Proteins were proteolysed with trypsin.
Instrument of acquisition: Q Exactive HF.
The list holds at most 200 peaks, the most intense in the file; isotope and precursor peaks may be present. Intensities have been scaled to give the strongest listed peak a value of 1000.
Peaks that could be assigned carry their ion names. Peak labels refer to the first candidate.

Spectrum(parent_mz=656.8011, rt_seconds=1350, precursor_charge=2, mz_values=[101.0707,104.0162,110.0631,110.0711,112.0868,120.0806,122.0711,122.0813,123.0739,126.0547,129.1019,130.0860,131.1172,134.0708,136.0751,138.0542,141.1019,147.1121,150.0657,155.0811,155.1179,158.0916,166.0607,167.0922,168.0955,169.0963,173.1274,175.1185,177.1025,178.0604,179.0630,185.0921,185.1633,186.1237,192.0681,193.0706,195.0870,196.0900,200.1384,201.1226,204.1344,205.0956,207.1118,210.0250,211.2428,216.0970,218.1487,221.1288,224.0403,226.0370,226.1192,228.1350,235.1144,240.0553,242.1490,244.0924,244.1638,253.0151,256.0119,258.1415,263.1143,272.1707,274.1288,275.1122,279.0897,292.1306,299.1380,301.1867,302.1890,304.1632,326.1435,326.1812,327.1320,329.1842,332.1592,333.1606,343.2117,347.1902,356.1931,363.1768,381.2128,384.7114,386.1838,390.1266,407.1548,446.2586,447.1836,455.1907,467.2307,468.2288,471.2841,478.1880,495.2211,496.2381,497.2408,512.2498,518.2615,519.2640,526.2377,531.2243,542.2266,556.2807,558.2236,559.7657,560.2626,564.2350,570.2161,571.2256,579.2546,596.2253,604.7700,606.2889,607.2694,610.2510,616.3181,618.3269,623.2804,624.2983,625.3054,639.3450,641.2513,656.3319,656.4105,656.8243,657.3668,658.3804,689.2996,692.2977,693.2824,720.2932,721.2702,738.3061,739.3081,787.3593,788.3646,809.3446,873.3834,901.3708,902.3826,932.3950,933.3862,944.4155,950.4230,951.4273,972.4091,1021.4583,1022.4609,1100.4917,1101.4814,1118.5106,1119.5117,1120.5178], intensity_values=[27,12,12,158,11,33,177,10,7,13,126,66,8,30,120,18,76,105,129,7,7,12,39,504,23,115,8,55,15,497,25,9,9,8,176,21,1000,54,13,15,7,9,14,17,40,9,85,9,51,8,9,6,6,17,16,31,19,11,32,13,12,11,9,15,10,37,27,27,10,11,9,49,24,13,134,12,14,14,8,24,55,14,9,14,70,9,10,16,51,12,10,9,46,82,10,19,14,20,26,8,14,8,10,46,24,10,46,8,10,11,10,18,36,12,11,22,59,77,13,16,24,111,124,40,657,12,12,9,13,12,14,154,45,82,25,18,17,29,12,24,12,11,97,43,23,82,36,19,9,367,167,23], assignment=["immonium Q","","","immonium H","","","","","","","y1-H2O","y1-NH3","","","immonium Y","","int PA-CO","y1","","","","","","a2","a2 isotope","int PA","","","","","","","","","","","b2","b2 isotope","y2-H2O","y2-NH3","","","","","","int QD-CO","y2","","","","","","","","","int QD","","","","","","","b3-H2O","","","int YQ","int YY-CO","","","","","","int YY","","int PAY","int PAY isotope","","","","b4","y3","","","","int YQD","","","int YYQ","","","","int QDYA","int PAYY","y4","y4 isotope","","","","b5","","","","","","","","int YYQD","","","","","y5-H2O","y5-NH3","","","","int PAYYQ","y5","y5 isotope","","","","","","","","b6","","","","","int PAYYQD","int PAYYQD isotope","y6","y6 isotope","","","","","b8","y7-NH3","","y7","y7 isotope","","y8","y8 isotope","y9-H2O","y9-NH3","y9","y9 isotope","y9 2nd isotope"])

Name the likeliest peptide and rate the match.
1. GHPAYYQDYAK, probability 0.99

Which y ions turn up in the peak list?
y1, y2, y3, y4, y5, y6, y7, y8 and y9.

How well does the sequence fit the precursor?
We calculate m/z 656.8015, so the error is -0.6 ppm.

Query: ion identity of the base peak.
m/z 195.0870 corresponds to b2, i.e. the first 2 residues (GH), charge 1+.